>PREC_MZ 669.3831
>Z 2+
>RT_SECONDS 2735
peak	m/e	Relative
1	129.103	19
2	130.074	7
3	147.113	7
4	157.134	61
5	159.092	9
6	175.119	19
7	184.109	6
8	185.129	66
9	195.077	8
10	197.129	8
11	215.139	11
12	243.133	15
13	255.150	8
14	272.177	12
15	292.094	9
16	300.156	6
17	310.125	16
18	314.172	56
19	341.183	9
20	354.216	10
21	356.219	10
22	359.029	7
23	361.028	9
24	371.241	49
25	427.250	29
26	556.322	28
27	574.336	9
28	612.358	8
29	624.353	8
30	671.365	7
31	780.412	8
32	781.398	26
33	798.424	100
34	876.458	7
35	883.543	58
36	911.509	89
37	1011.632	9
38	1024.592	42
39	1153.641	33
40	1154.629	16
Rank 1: ALELLQNGQPVR
Reliability: almost certain, 99%
Could also be: none
Calculated mass: 1336.7463 Da
Error: +4.0 ppm
Backbone bonds with an ion: 7 of 11
Source protein: Ribosome-binding ATPase YchF (ychF, Q57BY0)
Species: Brucella abortus
Observed mass: 1336.752 Da
Matched peaks: a2 at 157.134, y1 at 175.119, b2 at 185.129, int PV at 197.129, int LE-CO at 215.139, int LE at 243.133, b3 at 314.172, y3-NH3 at 354.216, int LEL at 356.219, y3 at 371.241, y5 at 556.322, y7-NH3 at 781.398, y7 at 798.424, y8 at 911.509, y9 at 1024.592, y10 at 1153.641

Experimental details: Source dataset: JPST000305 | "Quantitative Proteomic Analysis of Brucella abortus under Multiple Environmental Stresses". Sample origin: Brucella abortus. Recorded for this sample: strain: 104-M; material: cells. Peptides were produced with trypsin as the protease. Data acquired on Q Exactive.